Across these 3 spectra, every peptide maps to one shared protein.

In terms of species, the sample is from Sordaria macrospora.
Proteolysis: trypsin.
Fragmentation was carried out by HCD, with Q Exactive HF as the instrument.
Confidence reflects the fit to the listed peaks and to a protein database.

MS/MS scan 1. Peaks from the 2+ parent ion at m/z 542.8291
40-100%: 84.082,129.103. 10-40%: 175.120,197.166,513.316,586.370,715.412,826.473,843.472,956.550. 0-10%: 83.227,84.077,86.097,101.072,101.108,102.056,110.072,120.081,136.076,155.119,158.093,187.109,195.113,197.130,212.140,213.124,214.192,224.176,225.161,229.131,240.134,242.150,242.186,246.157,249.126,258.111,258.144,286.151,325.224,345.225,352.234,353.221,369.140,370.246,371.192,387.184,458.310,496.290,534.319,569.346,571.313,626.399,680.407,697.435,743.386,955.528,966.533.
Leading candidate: KLQEQLVAR
Posterior probability: 0.99
Interpreted peaks:
  84.082 K-NH3 immonium
  843.472 y7
  956.550 y8
  715.412 y6
  175.120 y1
  586.370 y5
  101.108 a1
  86.097 L/I immonium
  246.157 y2
  458.310 y4
  345.225 y3
  242.186 b2
  224.176 b2-H2O
  101.072 Q immonium
  352.234 b3-H2O
  370.246 b3
  225.161 b2-NH3
  229.131 y2-NH3
  214.192 a2
  569.346 y5-NH3
  371.192 int(LQE)
  102.056 E immonium
  353.221 b3-NH3
  158.093 y1-NH3
  534.319 precursor-NH3 2+
Probably co-isolated: KEEALPIRQ [z=2] - b2 258.144, y4 513.316, b5 571.313, y5 626.399, y6 697.435, y8 955.528

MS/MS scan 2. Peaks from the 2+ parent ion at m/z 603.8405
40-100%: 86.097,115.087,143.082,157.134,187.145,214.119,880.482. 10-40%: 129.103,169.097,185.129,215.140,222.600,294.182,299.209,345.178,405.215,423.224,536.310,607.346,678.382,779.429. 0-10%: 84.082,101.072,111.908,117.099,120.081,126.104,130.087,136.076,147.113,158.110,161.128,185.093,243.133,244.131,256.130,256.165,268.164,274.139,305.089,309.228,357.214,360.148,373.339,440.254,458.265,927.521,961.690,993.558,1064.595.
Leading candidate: AAAITTAALEFK
Posterior probability: 0.99
Interpreted peaks:
  214.119 b3
  143.082 b2
  86.097 L/I immonium
  880.482 y8
  187.145 int(IT-CO)
  157.134 int(AI-CO)
  115.087 a2
  294.182 y2
  779.429 y7
  423.224 y3
  678.382 y6
  185.129 int(AI)
  129.103 y1-H2O
  405.215 y3-H2O
  345.178 int(TTAA)
  536.310 y4
  607.346 y5
  215.140 int(IT)
  84.082 K-NH3 immonium
  130.087 y1-NH3
  993.558 y9
  147.113 y1
  244.131 int(TAA)
  256.165 int(AAI)
  120.081 F immonium
  1064.595 y10
  256.130 int(TTA-H2O)
  357.214 int(AAIT)
  243.133 int(LE)
  274.139 int(TTA)

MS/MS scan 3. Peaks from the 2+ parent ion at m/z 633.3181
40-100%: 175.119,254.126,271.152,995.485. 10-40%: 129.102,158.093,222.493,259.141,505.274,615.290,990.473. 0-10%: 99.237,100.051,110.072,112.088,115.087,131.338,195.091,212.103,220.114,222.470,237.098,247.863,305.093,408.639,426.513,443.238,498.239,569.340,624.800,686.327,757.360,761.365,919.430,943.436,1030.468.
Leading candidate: NRPTYESAATR
Posterior probability: 0.99
Interpreted peaks:
  995.485 y9
  254.126 b2-NH3
  175.119 y1
  271.152 b2
  505.274 y5
  158.093 y1-NH3
  990.473 b9
  259.141 y2-NH3
  615.290 b5-NH3
  761.365 b6
  624.800 precursor-NH3 2+
  919.430 b8
  498.239 y9 2+
  112.088 R-NH3 immonium

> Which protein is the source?
Carnitine O-acetyltransferase, mitochondrial (SMACR_01845, A0A8S9A5W8).

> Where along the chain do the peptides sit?
KLQEQLVAR (112-120), AAAITTAALEFK (169-180), NRPTYESAATR (468-478).

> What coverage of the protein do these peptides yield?
The protein has 644 residues and they cover 32 of them (5%).